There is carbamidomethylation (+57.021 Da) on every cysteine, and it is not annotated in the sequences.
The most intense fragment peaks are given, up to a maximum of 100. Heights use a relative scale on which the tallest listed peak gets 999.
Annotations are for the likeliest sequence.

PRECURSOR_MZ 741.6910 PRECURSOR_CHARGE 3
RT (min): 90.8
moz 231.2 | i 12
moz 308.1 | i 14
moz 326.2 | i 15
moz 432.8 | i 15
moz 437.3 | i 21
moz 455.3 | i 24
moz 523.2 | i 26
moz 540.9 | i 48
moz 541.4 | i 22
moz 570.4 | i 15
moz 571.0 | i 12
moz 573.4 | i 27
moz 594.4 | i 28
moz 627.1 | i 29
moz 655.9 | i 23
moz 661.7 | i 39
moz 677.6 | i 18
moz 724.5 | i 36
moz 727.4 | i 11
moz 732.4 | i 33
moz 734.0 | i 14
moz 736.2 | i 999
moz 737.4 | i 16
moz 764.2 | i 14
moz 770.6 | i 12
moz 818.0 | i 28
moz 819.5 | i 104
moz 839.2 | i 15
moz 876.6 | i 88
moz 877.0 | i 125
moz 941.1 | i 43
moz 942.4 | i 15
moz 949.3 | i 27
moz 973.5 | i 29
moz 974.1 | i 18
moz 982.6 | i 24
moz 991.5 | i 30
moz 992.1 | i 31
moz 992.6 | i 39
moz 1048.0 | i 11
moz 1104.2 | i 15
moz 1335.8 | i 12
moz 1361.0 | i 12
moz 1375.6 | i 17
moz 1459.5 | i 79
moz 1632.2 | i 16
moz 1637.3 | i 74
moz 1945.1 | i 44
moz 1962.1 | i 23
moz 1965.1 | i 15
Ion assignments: 573.4 = y5; 540.9 = y9 2+; 627.1 = y11 2+; 876.6 = y15 2+; 941.1 = y16 2+; 991.5 = y17 2+; 661.7 = y17 3+; 1962.1 = b17; 982.6 = y17-H2O 2+; 455.3 = b4-NH3; 1945.1 = b17-NH3
Peptide: QLTEDPWTTASEKYPVDSR, near certain, 99%
Mods: none; Formula: C97H147N25O35; Calculated mass: 2222.0491 Da; Error: +0.9 ppm; Explained intensity: 17%; Bonds covered: 7 of 18; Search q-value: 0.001; Protein match: Small ribosomal subunit protein bS1 (rpsA1, A0A975B6P7); Neutral mass: 2222.051 Da

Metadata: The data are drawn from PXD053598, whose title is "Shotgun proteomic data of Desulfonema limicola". The sample was taken from Desulfonema limicola str. Jadebusen. Proteins were cut into peptides with trypsin. Spectra from Bruker Daltonics amaZon series. Fragments were measured at unit resolution, so match them within 0.5 m/z.